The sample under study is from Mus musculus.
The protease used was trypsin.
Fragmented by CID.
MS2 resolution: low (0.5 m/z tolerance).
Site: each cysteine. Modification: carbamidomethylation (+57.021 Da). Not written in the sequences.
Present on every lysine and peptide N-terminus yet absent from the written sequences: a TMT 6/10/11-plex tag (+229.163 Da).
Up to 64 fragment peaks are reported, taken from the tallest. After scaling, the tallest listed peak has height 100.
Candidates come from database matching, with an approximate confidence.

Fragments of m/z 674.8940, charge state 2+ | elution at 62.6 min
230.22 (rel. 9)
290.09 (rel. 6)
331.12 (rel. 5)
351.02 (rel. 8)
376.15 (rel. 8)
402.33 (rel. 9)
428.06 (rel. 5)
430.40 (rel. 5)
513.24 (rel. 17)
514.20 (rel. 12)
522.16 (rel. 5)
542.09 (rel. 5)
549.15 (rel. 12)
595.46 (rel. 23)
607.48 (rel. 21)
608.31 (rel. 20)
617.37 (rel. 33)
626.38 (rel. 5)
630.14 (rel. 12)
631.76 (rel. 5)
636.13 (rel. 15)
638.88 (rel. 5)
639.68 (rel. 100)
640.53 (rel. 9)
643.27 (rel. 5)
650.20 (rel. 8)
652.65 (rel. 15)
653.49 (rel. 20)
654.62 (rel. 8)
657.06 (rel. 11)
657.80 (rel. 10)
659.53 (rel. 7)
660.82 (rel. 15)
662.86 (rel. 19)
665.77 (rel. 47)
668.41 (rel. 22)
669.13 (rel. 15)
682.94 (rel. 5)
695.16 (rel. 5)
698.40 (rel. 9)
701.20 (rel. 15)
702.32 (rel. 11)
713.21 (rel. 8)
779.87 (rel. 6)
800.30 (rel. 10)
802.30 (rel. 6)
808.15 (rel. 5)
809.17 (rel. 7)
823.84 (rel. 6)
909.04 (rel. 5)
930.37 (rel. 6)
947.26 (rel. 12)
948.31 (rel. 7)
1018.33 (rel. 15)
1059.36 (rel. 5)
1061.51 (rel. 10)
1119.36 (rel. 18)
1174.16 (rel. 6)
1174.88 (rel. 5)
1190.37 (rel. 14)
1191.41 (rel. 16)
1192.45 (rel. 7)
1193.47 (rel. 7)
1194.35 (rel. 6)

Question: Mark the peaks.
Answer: y6 = 713.21 | y7 = 800.30 | y8 = 947.26 | y9 = 1018.33 | b1 = 331.12 | b3 = 549.15 | b4 = 636.13 | b8 = 1061.51 | y6-18 = 695.16 | b6-18 = 802.30 | p-18(2+) = 665.77

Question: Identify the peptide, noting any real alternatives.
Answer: TAFSPSQLLR
Reliability: 99%

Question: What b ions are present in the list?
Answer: b1, b3, b4 and b8.

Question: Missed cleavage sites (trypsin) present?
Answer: None present.